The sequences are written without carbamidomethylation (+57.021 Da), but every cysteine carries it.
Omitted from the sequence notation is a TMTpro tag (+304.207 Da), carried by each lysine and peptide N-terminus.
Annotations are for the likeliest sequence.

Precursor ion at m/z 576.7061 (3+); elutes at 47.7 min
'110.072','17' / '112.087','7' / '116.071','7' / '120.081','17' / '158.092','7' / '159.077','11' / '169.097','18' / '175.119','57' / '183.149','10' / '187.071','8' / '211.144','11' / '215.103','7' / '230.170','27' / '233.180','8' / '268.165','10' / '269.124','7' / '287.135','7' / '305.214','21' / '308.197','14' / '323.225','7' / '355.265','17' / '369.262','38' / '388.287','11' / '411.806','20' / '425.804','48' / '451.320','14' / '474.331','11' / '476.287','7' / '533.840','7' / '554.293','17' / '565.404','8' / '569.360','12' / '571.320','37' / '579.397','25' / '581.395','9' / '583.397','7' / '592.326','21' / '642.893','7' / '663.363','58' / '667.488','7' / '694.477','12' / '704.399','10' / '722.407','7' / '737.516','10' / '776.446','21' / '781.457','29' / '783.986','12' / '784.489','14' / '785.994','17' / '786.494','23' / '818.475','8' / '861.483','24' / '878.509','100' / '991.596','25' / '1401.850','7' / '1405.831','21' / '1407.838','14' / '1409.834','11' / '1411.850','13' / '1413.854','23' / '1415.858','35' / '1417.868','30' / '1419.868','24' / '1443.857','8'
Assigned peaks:
Imm-R-NH3 112.09
y1-NH3 158.09
y1 175.12
int(PAV) 268.17
y2-NH3 287.14
intact tag 305.21
int(LPP) 308.20
b1^2+ 369.26
b2^2+ 425.80
b3^2+ 474.33
int(PPLPA) 476.29
y5-NH3 554.29
y5 571.32
b5^2+ 579.40
b1 737.52
y7 781.46
y8-NH3 861.48
y8 878.51
y9 991.60
Top candidate: KLPPLPAVER - 0.99
PTMs: only the fixed ones
Precursor mass error: +0.6 ppm
Share of listed intensity explained: 43%
From protein: Double-stranded RNA-binding protein Staufen homolog 1 (STAU1, O95793)
Species: Homo sapiens
Neutral mass: 1727.096 Da

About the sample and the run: The sample originates from Homo sapiens. Recorded for this sample: strain: PC3; fraction: 18. The protease used was trypsin. Instrument: Q Exactive (fragmentation by HCD).